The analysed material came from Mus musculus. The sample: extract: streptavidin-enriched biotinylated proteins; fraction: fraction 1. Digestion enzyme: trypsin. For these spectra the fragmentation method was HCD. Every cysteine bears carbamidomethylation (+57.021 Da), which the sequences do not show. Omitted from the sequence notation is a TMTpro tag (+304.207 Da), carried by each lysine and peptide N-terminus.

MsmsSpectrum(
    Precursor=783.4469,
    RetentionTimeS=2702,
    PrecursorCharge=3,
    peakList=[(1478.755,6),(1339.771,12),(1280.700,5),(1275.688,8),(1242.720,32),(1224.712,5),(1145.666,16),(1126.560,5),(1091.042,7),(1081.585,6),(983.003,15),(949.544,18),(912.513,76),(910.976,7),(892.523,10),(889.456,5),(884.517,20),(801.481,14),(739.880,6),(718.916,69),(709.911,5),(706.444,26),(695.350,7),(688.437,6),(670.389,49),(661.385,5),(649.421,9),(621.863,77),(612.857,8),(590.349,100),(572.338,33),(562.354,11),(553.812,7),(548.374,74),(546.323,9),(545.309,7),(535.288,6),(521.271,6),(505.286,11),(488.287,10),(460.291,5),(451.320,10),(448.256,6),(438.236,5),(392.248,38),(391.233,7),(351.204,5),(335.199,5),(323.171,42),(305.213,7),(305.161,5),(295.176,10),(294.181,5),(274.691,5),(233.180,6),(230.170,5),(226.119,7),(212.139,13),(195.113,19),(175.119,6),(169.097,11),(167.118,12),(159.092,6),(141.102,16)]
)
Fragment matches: imm W 159.09; internal-PP-CO 167.12; internal-PP 195.11; internal-PQ 226.12; y2++ 274.69; internal-PPV 294.18; intact tag 305.21; internal-PPQ 323.17; internal-PPVG 351.20; internal-PPPV 391.23; b1 392.25; internal-PPPVG 448.26; y1 451.32; internal-PPPPV 488.29; internal-PTPPQ 521.27; internal-PPPPVG 545.31; y2 548.37; a3 562.35; b3-H2O 572.34; b3 590.35; y9-H2O++ 612.86; y9++ 621.86; y3 649.42; y10-H2O++ 661.39; y10++ 670.39; y4-H2O 688.44; y4 706.44; y11-H2O++ 709.91; y11++ 718.92; a6 884.52; y5 892.52; b6 912.51; y6 949.54; y8 1145.67; y9-H2O 1224.71; y9 1242.72; y10 1339.77
First choice: SPTPPQPPPPVGWGTPK, confident
Mods: only the fixed ones; Theoretical neutral mass: 2347.3185 Da; Protein's organism: Mus musculus; Neutral mass: 2347.319 Da